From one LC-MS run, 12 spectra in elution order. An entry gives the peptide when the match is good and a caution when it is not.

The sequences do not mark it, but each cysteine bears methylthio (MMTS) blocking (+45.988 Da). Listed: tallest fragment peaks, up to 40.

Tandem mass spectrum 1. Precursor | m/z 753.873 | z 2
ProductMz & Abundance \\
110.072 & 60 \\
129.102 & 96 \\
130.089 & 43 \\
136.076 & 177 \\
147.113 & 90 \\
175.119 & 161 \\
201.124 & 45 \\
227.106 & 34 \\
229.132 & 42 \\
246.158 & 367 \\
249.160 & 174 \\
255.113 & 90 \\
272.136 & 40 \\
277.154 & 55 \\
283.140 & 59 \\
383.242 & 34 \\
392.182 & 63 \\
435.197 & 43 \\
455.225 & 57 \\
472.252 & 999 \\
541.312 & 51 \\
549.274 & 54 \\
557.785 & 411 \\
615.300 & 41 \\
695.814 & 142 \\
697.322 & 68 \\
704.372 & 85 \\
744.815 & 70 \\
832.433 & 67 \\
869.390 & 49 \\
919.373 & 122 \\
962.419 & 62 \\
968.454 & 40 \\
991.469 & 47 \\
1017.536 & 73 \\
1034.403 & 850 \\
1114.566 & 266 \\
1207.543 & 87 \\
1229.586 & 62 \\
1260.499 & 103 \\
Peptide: LYDPGQQYASHVK picked at isotope +1
Match confidence: near certain
Intensity explained: 34%
Bond coverage: 7 of 12
Explained peaks: {"110.072": "immonium H", "129.102": "y1-H2O", "130.089": "y1-NH3", "136.076": "immonium Y", "147.113": "y1", "249.160": "a2", "277.154": "b2", "283.140": "internal-PGQ", "383.242": "y3", "392.182": "b3", "541.312": "y5", "549.274": "y10-NH3²⁺", "557.785": "y10²⁺", "615.300": "y11²⁺", "704.372": "y6", "832.433": "y7", "1114.566": "y10", "1229.586": "y11"}

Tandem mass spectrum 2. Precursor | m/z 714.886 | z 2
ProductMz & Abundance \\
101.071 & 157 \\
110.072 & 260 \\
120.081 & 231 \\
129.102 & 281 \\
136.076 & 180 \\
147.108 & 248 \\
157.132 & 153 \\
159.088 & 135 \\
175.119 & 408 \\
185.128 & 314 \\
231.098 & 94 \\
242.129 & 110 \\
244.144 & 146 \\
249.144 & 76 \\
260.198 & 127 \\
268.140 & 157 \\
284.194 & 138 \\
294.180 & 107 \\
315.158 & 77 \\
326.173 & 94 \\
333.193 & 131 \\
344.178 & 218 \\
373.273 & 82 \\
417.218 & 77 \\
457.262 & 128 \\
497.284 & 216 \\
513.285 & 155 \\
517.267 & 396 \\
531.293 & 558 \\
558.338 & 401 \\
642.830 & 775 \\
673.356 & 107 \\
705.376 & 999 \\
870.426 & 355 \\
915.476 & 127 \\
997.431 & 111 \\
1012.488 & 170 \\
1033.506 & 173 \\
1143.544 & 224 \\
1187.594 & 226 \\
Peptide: QRVEEIDAAIQR picked at isotope +1
Match confidence: likely
Explained peaks: {"101.071": "a1", "175.119": "y1", "268.140": "b2-NH3", "513.285": "b4", "558.338": "y5", "673.356": "y6", "705.376": "p-H2O²⁺", "870.426": "b7", "915.476": "y8", "1012.488": "b9"}

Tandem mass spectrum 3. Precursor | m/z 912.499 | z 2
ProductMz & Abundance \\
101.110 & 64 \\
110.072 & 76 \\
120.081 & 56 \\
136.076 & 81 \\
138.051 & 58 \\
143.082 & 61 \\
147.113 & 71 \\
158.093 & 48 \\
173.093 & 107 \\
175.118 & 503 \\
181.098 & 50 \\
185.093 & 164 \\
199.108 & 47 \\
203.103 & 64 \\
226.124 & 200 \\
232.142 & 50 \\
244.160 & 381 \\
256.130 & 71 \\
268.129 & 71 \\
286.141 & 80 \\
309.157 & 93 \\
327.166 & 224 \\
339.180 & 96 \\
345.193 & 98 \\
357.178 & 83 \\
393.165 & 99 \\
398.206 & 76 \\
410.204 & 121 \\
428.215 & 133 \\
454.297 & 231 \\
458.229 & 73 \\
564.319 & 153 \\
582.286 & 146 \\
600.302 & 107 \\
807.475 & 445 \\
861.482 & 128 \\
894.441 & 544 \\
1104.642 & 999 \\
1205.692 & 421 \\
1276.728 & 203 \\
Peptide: AATTTTATPVTPQQPIPK picked at isotope +1
Match confidence: very likely
Intensity explained: 48%
Bond coverage: 6 of 17
Source protein: High molecular mass nuclear antigen (O57580)
Position in protein: 469-486
Explained peaks: {"143.082": "b2", "147.113": "y1", "173.093": "internal-AT", "181.098": "internal-TP-H2O", "185.093": "internal-TT-H2O", "199.108": "internal-TP", "203.103": "internal-TT", "327.166": "b4-H2O", "428.215": "b5-H2O", "564.319": "internal-PQQPI", "600.302": "b7-H2O", "807.475": "y7", "1104.642": "y10", "1205.692": "y11", "1276.728": "y12"}

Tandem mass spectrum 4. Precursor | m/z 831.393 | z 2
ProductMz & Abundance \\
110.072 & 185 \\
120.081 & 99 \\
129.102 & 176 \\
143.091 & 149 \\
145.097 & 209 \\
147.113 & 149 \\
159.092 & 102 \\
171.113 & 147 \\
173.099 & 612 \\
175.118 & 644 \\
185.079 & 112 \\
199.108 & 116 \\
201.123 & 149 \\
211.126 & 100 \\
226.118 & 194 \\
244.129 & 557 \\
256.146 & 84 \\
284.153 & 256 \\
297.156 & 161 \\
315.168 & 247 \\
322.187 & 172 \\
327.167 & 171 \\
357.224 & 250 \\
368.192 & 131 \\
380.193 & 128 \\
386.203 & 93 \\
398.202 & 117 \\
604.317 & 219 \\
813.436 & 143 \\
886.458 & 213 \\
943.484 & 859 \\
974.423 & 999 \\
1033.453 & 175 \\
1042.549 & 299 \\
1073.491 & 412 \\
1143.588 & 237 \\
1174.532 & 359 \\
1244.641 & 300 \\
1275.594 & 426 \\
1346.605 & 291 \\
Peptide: TAAAATTVGEAYTYDR picked at isotope +1
Match confidence: very likely
Intensity explained: 47%
Bond coverage: 7 of 15
Source protein: RNA binding motif protein 4B (LOC100859276, A0A8V0X364)
Position in protein: 325-340
Explained peaks: {"145.097": "a2", "175.118": "y1", "201.123": "internal-TV", "226.118": "b3-H2O", "244.129": "b3", "297.156": "b4-H2O", "315.168": "b4", "368.192": "b5-H2O", "386.203": "b5", "974.423": "y8", "1073.491": "y9", "1174.532": "y10", "1275.594": "y11", "1346.605": "y12"}

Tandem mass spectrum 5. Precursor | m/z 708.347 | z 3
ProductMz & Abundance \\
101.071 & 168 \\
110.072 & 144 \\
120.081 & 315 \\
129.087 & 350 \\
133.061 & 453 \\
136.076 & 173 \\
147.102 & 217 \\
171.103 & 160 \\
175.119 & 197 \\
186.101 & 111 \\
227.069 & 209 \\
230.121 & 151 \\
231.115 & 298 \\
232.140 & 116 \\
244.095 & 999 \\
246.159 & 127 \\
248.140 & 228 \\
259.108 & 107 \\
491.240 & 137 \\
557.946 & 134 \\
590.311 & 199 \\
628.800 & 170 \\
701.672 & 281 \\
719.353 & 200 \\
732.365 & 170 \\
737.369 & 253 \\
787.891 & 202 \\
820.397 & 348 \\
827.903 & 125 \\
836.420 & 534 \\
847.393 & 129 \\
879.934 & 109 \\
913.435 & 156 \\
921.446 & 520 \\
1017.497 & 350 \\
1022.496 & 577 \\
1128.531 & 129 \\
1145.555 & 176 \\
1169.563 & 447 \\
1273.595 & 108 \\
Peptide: QFSSPTSLQQGLDNKEEGR picked at isotope +2
Match confidence: near certain
Intensity explained: 38%
Bond coverage: 10 of 18
Source protein: Translation initiation factor eIF2B subunit gamma (EIF2B3, A0A8V1A9P4)
Position in protein: 277-295
Explained peaks: {"101.071": "a1", "120.081": "immonium F", "175.119": "y1", "232.140": "y2", "248.140": "a2", "259.108": "b2-NH3", "628.800": "y11-NH3²⁺", "701.672": "p-H2O³⁺", "732.365": "y6", "737.369": "y13²⁺", "787.891": "y14²⁺", "827.903": "y15-NH3²⁺", "836.420": "y15²⁺", "847.393": "y7", "879.934": "y16²⁺", "1017.497": "y9", "1128.531": "y10-NH3", "1145.555": "y10"}

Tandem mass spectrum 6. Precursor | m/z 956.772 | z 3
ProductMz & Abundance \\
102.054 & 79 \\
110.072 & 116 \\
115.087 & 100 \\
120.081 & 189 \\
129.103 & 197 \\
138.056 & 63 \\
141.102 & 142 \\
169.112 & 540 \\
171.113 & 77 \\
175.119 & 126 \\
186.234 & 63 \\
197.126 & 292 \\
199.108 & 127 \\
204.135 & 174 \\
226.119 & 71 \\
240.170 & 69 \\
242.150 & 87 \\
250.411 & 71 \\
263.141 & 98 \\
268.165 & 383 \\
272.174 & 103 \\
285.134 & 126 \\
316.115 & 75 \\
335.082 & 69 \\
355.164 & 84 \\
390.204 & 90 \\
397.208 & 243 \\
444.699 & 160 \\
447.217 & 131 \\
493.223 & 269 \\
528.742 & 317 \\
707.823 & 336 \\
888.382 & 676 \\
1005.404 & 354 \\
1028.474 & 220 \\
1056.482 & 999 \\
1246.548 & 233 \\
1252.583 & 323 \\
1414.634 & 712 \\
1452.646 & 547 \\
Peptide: FPDREENPAPVAEPALQENGEEGGEGK picked at isotope +2
Match confidence: very likely
Intensity explained: 78%
Bond coverage: 10 of 26
Source protein: Vigilin (HDLBP, P81021)
Position in protein: 910-936
Explained peaks: {"102.054": "immonium E", "120.081": "immonium F", "129.103": "y1-H2O", "171.113": "internal-VA", "197.126": "internal-PV", "204.135": "y2", "242.150": "internal-LQ", "268.165": "internal-APV", "316.115": "internal-GEE", "390.204": "y4", "397.208": "internal-PVAE", "444.699": "b7²⁺", "447.217": "y5", "493.223": "b8²⁺", "528.742": "b9²⁺", "707.823": "y14²⁺", "888.382": "b7", "1005.404": "y10", "1028.474": "a9", "1056.482": "b9", "1246.548": "y12", "1252.583": "b11", "1414.634": "y14", "1452.646": "b13"}

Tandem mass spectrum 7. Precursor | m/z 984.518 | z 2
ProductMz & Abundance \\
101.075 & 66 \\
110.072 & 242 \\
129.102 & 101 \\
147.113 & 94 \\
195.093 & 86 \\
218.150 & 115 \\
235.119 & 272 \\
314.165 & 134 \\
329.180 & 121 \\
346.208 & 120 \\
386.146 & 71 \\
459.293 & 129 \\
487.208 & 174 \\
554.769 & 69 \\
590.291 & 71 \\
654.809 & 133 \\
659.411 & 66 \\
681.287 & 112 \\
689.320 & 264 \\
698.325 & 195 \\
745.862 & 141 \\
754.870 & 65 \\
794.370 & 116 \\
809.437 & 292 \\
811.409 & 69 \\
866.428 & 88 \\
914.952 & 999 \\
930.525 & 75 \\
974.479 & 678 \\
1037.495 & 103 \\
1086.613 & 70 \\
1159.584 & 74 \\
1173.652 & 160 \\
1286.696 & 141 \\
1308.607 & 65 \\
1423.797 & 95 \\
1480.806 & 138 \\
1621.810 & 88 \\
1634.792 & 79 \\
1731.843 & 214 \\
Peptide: WYHGHLSGVAAESLLQAK picked at isotope +1
Match confidence: very likely
Intensity explained: 56%
Bond coverage: 15 of 17
Explained peaks: {"110.072": "immonium H", "129.102": "y1-H2O", "147.113": "y1", "218.150": "y2", "329.180": "y3-NH3", "346.208": "y3", "459.293": "y4", "487.208": "b3", "554.769": "b10²⁺", "590.291": "b11²⁺", "654.809": "b12²⁺", "659.411": "y6", "681.287": "b5", "689.320": "b13-H2O²⁺", "698.325": "b13²⁺", "745.862": "b14-H2O²⁺", "754.870": "b14²⁺", "794.370": "b6", "809.437": "y16²⁺", "811.409": "b15²⁺", "866.428": "b16-H2O²⁺", "930.525": "y9", "1037.495": "b9", "1086.613": "y11", "1173.652": "y12", "1308.607": "b12", "1423.797": "y14", "1480.806": "y15", "1621.810": "b15"}

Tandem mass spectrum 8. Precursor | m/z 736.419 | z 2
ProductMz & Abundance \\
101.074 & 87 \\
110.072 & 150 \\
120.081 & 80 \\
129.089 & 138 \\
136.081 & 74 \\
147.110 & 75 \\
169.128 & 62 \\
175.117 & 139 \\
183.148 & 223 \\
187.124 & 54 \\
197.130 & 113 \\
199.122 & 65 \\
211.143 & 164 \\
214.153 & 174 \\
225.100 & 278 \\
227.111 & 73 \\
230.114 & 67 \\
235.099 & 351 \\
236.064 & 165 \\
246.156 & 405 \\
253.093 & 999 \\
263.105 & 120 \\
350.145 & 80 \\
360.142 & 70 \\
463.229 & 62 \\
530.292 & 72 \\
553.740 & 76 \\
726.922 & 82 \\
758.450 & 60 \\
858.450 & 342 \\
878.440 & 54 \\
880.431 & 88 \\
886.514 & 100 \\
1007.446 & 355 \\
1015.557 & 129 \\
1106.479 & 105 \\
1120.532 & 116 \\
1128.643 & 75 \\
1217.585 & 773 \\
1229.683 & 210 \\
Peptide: QITLEQQLQTLR picked at isotope +1
Match confidence: very likely
Intensity explained: 14%
Bond coverage: 6 of 11
Source protein: Utrophin (UTRN, A0A8V0XEV5)
Position in protein: 1326-1337
Explained peaks: {"175.117": "y1", "214.153": "a2", "726.922": "p-H2O²⁺", "758.450": "y6", "886.514": "y7", "1015.557": "y8", "1128.643": "y9", "1229.683": "y10"}

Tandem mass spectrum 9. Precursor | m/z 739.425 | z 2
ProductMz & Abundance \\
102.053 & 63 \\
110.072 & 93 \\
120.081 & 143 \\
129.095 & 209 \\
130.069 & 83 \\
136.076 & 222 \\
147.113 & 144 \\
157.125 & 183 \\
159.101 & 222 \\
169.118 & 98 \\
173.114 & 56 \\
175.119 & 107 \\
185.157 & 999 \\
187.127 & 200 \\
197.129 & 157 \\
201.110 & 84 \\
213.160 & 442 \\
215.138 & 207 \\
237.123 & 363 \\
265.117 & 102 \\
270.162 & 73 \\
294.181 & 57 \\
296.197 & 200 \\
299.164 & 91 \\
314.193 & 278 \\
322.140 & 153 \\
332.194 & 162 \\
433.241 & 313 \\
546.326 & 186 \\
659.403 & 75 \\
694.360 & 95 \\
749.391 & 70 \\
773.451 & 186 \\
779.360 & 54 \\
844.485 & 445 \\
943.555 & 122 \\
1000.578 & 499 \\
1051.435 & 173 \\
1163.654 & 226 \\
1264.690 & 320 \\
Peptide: VITYGVANLITGQK picked at isotope +1
Match confidence: near certain
Intensity explained: 57%
Bond coverage: 11 of 13
Source protein: Vesicle amine transport 1 (VAT1, A0A8V0ZQV0)
Position in protein: 265-278
Explained peaks: {"136.076": "immonium Y", "147.113": "y1", "197.129": "internal-IT-H2O", "213.160": "b2", "215.138": "internal-IT", "237.123": "internal-TY-CO", "265.117": "internal-TY", "296.197": "b3-H2O", "322.140": "internal-TYG", "332.194": "y3", "433.241": "y4", "546.326": "y5", "659.403": "y6", "773.451": "y7", "844.485": "y8", "943.555": "y9", "1000.578": "y10", "1163.654": "y11", "1264.690": "y12"}

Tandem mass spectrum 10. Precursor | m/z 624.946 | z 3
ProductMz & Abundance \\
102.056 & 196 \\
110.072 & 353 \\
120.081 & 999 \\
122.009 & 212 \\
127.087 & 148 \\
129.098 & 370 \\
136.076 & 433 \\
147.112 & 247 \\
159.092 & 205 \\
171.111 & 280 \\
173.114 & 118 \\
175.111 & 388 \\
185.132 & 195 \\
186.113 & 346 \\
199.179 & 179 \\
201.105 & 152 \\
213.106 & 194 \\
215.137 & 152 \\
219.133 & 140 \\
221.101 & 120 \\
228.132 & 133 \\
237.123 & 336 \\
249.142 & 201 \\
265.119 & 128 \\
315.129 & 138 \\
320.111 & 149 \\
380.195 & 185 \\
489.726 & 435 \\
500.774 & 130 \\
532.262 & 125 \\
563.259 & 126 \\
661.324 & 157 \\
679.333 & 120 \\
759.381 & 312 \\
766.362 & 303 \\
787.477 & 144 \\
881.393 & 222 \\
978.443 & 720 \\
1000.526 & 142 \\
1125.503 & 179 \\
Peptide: LGCLNAEFPDSFGHYR picked at isotope +1
Match confidence: near certain
Intensity explained: 50%
Bond coverage: 8 of 15
Source protein: Alpha-1,6-mannosyl-glycoprotein 2-beta-N-acetylglucosaminyltransferase (MGAT2, A0A8V0ZJD2)
Position in protein: 135-150
Explained peaks: {"102.056": "immonium E", "110.072": "immonium H", "120.081": "immonium F", "136.076": "immonium Y", "171.111": "b2", "228.132": "internal-LN", "315.129": "internal-NAE", "320.111": "b3", "489.726": "y8²⁺", "532.262": "y4", "563.259": "y9²⁺", "679.333": "y5", "766.362": "y6", "881.393": "y7", "978.443": "y8", "1125.503": "y9"}

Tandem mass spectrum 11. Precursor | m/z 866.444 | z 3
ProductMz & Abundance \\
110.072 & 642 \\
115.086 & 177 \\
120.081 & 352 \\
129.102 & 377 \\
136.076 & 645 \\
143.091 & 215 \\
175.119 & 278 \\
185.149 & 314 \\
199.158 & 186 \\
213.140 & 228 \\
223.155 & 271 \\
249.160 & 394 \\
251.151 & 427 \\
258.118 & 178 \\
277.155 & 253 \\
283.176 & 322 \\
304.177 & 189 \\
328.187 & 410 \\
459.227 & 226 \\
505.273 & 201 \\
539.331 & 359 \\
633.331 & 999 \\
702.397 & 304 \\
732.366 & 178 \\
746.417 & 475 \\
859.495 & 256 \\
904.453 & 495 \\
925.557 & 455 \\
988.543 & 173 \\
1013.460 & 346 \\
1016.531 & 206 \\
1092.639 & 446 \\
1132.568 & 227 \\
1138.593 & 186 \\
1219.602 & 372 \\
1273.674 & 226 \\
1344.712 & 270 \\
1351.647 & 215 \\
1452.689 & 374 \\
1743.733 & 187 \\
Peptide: AADPNFVMGHVIAN[+0.9840]GLELIGAGSSVR picked at isotope +1
Match confidence: very likely
Intensity explained: 31%
Bond coverage: 8 of 25
Source protein: Tetratricopeptide repeat protein 38 (LOC426193, A0A8V0ZRA6)
Position in protein: 56-81
Explained peaks: {"110.072": "immonium H", "115.086": "a2", "120.081": "immonium F", "175.119": "y1", "505.273": "y5", "633.331": "y7", "746.417": "y8", "859.495": "y9", "988.543": "y10", "1273.674": "y13", "1344.712": "y14"}

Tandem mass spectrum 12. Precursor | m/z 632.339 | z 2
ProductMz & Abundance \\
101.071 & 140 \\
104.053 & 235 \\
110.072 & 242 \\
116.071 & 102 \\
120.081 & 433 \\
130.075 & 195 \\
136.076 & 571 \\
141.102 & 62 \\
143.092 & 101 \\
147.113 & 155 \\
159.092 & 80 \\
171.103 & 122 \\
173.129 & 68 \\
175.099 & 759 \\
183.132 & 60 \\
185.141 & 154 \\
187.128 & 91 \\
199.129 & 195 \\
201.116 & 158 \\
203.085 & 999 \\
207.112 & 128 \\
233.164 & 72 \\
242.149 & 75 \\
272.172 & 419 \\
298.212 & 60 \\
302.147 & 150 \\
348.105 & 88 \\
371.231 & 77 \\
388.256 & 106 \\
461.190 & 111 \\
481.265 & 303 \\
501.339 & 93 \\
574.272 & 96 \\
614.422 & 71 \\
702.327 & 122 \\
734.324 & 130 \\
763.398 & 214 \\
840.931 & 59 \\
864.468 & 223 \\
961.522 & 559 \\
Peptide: MAVPTCLLQLK picked at isotope +1
Match confidence: near certain
Intensity explained: 42%
Bond coverage: 7 of 10
Source protein: COMM domain containing 9 (COMMD9, A0A8V1A988)
Position in protein: 272-282
Explained peaks: {"101.071": "immonium Q", "104.053": "immonium M", "147.113": "y1", "203.085": "b2", "348.105": "internal-PTC", "371.231": "y3-NH3", "388.256": "y3", "461.190": "internal-PTCL", "481.265": "y8²⁺", "501.339": "y4", "574.272": "internal-PTCLL", "614.422": "y5", "702.327": "internal-PTCLLQ", "864.468": "y7", "961.522": "y8"}

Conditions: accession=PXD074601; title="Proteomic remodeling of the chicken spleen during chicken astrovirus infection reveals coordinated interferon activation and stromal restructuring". The biological material was derived from Gallus gallus. Spleen homogenized in SDS buffer, FASP digestion with trypsin/LysC after TCEP reduction and MMTS alkylation; nanoAcquity UPLC RP-18 160 min gradient, Q Exactive, data-dependent top-12 MS/MS, label-free quantification. Conditions of this sample: strain: specific-pathogen-free White Leghorn; material: spleen; time: 4 days post-infection. Digested with trypsin. Instrument used: Q Exactive.